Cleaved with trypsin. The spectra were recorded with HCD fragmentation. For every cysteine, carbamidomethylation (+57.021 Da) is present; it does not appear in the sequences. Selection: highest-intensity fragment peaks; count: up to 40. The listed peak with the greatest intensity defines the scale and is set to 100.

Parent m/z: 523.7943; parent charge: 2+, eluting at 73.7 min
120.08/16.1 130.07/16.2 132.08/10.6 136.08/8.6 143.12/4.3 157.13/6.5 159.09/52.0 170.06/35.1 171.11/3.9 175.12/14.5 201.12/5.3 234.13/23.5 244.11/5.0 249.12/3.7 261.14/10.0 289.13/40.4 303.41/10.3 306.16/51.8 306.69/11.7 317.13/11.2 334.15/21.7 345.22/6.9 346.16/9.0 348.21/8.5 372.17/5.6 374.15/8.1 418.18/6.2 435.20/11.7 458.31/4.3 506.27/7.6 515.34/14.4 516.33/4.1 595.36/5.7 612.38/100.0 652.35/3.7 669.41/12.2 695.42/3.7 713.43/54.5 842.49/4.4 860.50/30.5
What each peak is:
175.12	y1 +R
345.22	y3 +GL
458.31	y4 +I
612.38	y6 +PG
306.69	y6^2+
713.43	y7 +T
860.50	y8 +F
334.15	b2 +WF
435.20	b3 +T
695.42	y7-H2O
348.21	y7-H2O^2+
842.49	y8-H2O
306.16	a2
143.12	internal GI-CO
171.11	internal GI
249.12	internal FT
120.08	imm. F
159.09	imm. W
Matches: {"WFTPGIGLR": "firm, 99%"}
Modified residues: none; Molecular formula: C51H75N13O11; Theoretical neutral mass: 1045.5709 Da; Mass error: +3.0 ppm; Explained intensity: 61%